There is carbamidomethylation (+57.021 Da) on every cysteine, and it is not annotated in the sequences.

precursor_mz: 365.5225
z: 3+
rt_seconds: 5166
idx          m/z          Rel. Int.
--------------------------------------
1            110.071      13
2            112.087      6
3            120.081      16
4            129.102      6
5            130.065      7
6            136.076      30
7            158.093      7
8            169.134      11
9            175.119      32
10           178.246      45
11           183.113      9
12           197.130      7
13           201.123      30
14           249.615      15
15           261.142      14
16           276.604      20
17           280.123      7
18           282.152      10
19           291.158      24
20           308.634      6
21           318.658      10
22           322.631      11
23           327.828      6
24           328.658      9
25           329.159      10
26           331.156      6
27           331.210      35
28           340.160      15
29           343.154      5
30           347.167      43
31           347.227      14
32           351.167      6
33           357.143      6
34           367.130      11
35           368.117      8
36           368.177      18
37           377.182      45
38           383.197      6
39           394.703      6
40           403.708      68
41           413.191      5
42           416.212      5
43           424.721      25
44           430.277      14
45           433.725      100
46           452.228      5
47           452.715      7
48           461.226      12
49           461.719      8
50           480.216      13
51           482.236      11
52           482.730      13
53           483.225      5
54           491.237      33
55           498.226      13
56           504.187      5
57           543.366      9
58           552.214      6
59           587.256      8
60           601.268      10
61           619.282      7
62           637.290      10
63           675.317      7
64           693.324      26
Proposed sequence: LDIGDIVGVR and a calcium ion in place of two protons (+37.947 Da), position not fixed by the fragments
Reliability: probable
Neutral mass: 1093.546 Da
Explained peaks: {"y1 +R": 175.12, "y3 +GV": 331.21, "y4 +V": 430.28, "y5 +I": 543.37, "y7++ +GD[Cation:Ca]": 377.18, "y8++ +I": 433.73, "y9++ +D": 491.24, "y9+++": 327.83, "y1-NH3": 158.09, "y6-NH3++": 340.16, "y7-H2O++": 368.18, "y8-H2O++": 424.72, "y9-H2O++": 482.24, "a2": 201.12, "R-NH3 immonium": 112.09}

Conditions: The sample material stems from Moorella thermoacetica ATCC 39073. The protein sample was treated with trypsin for digestion. Fragment spectra were generated by HCD and measured on Orbitrap Fusion Lumos.